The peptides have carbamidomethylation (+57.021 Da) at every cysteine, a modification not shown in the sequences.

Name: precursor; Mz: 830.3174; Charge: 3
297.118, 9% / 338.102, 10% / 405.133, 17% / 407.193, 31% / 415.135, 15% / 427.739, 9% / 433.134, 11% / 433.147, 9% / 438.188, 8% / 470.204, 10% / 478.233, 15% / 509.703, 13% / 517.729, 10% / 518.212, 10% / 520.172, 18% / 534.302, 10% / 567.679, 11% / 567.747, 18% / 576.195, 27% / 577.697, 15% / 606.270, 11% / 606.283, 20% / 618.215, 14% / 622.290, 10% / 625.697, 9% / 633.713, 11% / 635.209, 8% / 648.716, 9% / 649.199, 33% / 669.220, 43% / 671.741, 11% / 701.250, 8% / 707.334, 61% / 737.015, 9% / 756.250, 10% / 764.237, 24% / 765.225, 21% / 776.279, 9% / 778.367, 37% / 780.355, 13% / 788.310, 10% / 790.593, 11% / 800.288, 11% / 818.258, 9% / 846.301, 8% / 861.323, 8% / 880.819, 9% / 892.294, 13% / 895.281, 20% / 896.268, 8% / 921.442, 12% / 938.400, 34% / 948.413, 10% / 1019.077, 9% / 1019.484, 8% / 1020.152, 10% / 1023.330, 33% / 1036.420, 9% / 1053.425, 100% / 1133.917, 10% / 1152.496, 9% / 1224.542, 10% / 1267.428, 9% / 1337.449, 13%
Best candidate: N[Deamidated]ADMSEDMQQDAVDCATQAMEK
Certainty: highly likely, 95%
Lower-ranked matches: none
PTMs: deamidation on N1; Elemental formula: C95H153N27O43S4; Monoisotopic mass: 2487.9498 Da; Intensity explained: 47%; Bonds covered: 14 of 21
Fragment matches:
  407.193 y3
  478.233 y4
  606.283 y5
  707.334 y6
  778.367 y7
  938.400 y8
  1053.425 y9
  1152.496 y10
  433.134 b4
  520.172 b5
  649.199 b6
  764.237 b7
  895.281 b8
  1023.330 b9
  1337.449 b12
  518.212 y9-H2O(2+)
  567.747 y10-H2O(2+)

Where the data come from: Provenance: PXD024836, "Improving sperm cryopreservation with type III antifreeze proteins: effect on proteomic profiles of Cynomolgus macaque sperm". The protein sample was treated with trypsin for digestion. What were the spectra measured on? timsTOF Pro.